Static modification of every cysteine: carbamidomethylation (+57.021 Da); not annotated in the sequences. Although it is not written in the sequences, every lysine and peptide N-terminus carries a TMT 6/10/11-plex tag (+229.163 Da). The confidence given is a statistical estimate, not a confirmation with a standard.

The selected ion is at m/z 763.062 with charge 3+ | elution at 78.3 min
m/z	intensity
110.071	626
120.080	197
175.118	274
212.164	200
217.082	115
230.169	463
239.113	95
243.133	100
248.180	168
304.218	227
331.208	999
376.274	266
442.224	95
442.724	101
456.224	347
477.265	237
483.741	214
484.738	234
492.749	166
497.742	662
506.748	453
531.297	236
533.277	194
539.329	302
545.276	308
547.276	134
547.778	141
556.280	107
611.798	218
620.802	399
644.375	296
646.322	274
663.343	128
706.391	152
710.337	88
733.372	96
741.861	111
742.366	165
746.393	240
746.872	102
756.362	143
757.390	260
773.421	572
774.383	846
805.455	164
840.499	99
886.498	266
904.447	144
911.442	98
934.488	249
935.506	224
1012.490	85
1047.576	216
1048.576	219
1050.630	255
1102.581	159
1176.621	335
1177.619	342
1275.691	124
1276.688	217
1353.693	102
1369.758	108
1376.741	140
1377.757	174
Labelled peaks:
175.12 → y1
331.21 → y3
706.39 → y6
805.46 → y7
934.49 → y8
1047.58 → y9
1176.62 → y10
1275.69 → y11
1376.74 → y12
545.28 → b3
646.32 → b4
774.38 → b5
911.44 → b6
456.22 → b6(2+)
1012.49 → b7
506.75 → b7(2+)
556.28 → b8(2+)
620.80 → b9(2+)
1353.69 → b10
741.86 → b11(2+)
756.36 → b5-18
497.74 → b7-18(2+)
547.28 → b8-18(2+)
611.80 → b9-18(2+)
239.11 → HT internal
243.13 → EI internal
110.07 → Imm-H
120.08 → Imm-F
230.17 → whole tag
547.78 → b8-18(2+)+i
742.37 → b11(2+)+i
1048.58 → y9+i
1177.62 → y10+i
Peptide: EGETQHTVEIEVIFDGVR
Est. probability: 0.99
Close rivals: none
Modifications: only the fixed ones | Molecular formula: C97[13C]4H160N25[15N]O34 | Theoretical neutral mass: 2286.1695 Da | Explained intensity: 60% | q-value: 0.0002 | Source protein: FRAS1-related extracellular matrix protein 2 (Frem2, Q6NVD0) | Location: 2303-2320 | Species: Mus musculus | Measured neutral mass: 2286.164 Da | Order taken from the database: E1-E3, I13-D15, G16-V17

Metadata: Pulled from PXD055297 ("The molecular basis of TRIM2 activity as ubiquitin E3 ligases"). The study covers Homo sapiens and Mus musculus. Conditions of this sample: method: TMT isobaric labelling, high pH reversed-phase fractionation, nanoLC-MS/MS DDA; fraction: fraction 7. Proteolytic enzyme: trypsin. Frag. method: HCD.